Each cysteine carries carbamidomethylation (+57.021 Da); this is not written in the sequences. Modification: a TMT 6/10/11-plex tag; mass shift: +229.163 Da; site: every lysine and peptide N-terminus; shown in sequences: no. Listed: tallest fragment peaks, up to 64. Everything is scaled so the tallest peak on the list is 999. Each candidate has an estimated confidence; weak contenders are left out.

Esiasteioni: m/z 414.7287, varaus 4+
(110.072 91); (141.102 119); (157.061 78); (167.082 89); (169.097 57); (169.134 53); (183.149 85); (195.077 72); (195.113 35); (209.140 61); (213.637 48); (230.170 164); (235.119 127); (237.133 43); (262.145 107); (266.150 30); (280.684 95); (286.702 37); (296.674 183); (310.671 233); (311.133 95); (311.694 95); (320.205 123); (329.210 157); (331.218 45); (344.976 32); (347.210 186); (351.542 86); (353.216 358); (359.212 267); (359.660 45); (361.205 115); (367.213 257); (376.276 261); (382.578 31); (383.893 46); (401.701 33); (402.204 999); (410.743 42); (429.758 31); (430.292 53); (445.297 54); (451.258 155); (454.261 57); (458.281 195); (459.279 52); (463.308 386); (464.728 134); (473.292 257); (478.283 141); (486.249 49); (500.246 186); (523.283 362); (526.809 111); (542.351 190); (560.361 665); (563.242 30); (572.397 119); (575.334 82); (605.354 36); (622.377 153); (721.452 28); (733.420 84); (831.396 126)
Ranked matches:
1. SHS(ph)PLPAPPSK (95%)
Modifications: phosphorylation on S3 | Molecular formula: C66[13C]8H121N16[15N]2O22P | Matched intensity: 48% | Backbone bonds with an ion: 9 of 10 | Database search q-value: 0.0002 | From protein: Serine/arginine-rich splicing factor 6 (Srsf6, Q3TWW8) | Position in protein: 301-311 | Measured neutral mass: 1654.886 Da | Residues whose order the peaks leave open: S1-H2
Interpreted peaks: 560.361 (y3), 463.308 (y2), 523.283 (b3-H3PO4), 376.276 (y1), 367.213 (b5-H3PO4 2+), 310.671 (b4-H3PO4 2+), 542.351 (y3-H2O), 500.246 (b7 2+), 230.170 (cleaved tag), 329.210 (y4 2+), 451.258 (b7-H3PO4 2+), 464.728 (b6 2+), 831.396 (b5), 320.205 (y4-H2O 2+), 141.102 (int PA-CO), 262.145 (b3-H3PO4 2+), 311.133 (b3 2+), 280.684 (y3 2+), 110.072 (H immonium), 733.420 (b5-H3PO4), 169.097 (int PA), 454.261 (b2), 445.297 (y2-H2O), 359.660 (b4 2+), 195.113 (int PP), 266.150 (int PAP)

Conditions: This sample is of Mus musculus origin. Liver lysed in 8 M urea, reduced, alkylated and trypsin-digested. Peptides TMT-labelled and pooled, fractionated by high-pH reverse-phase HPLC into 12 fractions, IMAC phosphopeptide enrichment, then LC-MS/MS on a Q Exactive Plus. The enzyme used for digestion was trypsin. The instrument was Q Exactive Plus, and the fragmentation method was HCD.